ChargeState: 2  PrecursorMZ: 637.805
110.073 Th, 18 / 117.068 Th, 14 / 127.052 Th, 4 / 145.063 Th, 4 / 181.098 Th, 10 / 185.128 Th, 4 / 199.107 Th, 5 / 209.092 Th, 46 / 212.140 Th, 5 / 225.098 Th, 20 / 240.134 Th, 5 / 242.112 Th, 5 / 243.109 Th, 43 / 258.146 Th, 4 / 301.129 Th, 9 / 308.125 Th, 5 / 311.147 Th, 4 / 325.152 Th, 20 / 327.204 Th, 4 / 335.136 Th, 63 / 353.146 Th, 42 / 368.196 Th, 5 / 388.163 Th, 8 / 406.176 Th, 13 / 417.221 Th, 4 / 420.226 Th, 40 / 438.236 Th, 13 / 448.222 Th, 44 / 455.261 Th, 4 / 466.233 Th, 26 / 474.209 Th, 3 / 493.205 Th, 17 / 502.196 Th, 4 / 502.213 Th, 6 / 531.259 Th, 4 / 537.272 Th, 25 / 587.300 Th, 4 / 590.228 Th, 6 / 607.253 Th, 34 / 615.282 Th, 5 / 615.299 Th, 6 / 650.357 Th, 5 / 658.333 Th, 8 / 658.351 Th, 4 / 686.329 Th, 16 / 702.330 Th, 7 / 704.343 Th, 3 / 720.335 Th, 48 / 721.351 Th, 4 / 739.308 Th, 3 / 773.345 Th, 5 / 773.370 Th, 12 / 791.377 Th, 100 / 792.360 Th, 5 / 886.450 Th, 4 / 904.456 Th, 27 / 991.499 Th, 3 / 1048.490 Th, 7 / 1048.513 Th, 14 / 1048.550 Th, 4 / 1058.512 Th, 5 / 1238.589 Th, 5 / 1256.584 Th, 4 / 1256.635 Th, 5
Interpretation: EPGSIALNSYHS
Estimated probability: 0.99
Other contenders: none in contention
Mods: none
Molecular formula: C55H83N15O20
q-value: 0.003
Protein match: Interferon gamma receptor 1 (IFNGR1, P15260)
Neutral mass: 1273.595 Da
Order taken from the database: E1-P2, H11-S12
Annotation:
110.073 Th, 18 "H immonium" / 117.068 Th, 14 "internal GS-CO" / 127.052 Th, 4 "internal GS-H2O" / 145.063 Th, 4 "internal GS" / 181.098 Th, 10 "?" / 185.128 Th, 4 "internal IA" / 199.107 Th, 5 "a(2)" / 209.092 Th, 46 "b(2)-H2O" / 212.140 Th, 5 "?" / 225.098 Th, 20 "y(2)-H2O" / 240.134 Th, 5 "internal GSI-H2O" / 242.112 Th, 5 "?" / 243.109 Th, 43 "y(2)" / 258.146 Th, 4 "internal GSI" / 301.129 Th, 9 "internal YH" / 308.125 Th, 5 "?" / 311.147 Th, 4 "?" / 325.152 Th, 20 "?" / 327.204 Th, 4 "?" / 335.136 Th, 63 "?" / 353.146 Th, 42 "b(4)-H2O" / 368.196 Th, 5 "?" / 388.163 Th, 8 "y(3)-H2O" / 406.176 Th, 13 "y(3)" / 417.221 Th, 4 "?" / 420.226 Th, 40 "?" / 438.236 Th, 13 "?" / 448.222 Th, 44 "?" / 455.261 Th, 4 "?" / 466.233 Th, 26 "b(5)-H2O" / 474.209 Th, 3 "?" / 493.205 Th, 17 "y(4)" / 502.196 Th, 4 "?" / 502.213 Th, 6 "?" / 531.259 Th, 4 "?" / 537.272 Th, 25 "b(6)-H2O" / 587.300 Th, 4 "?" / 590.228 Th, 6 "y(5)-NH3" / 607.253 Th, 34 "y(5)" / 615.282 Th, 5 "?" / 615.299 Th, 6 "?" / 650.357 Th, 5 "b(7)-H2O" / 658.333 Th, 8 "?" / 658.351 Th, 4 "?" / 686.329 Th, 16 "?" / 702.330 Th, 7 "y(6)-H2O" / 704.343 Th, 3 "?" / 720.335 Th, 48 "y(6)" / 721.351 Th, 4 "?" / 739.308 Th, 3 "?" / 773.345 Th, 5 "?" / 773.370 Th, 12 "y(7)-H2O" / 791.377 Th, 100 "y(7)" / 792.360 Th, 5 "?" / 886.450 Th, 4 "y(8)-H2O" / 904.456 Th, 27 "y(8)" / 991.499 Th, 3 "y(9)" / 1048.490 Th, 7 "?" / 1048.513 Th, 14 "y(10)" / 1048.550 Th, 4 "?" / 1058.512 Th, 5 "?" / 1238.589 Th, 5 "?" / 1256.584 Th, 4 "?" / 1256.635 Th, 5 "?"

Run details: Origin (species): Homo sapiens. Experimental condition: run type: fraction series; strain: IHW09090; material: HLA-homozygous B lymphoblastoid cells; medium: RPMI with 15% fetal bovine serum and sodium pyruvate; extract: HLA-DQ-bound peptides (SPVL3 antibody affinity eluate); fraction: RP-HPLC fraction 18. Note that the peptides were measured with no protease digestion. Which instrument? TripleTOF 5600.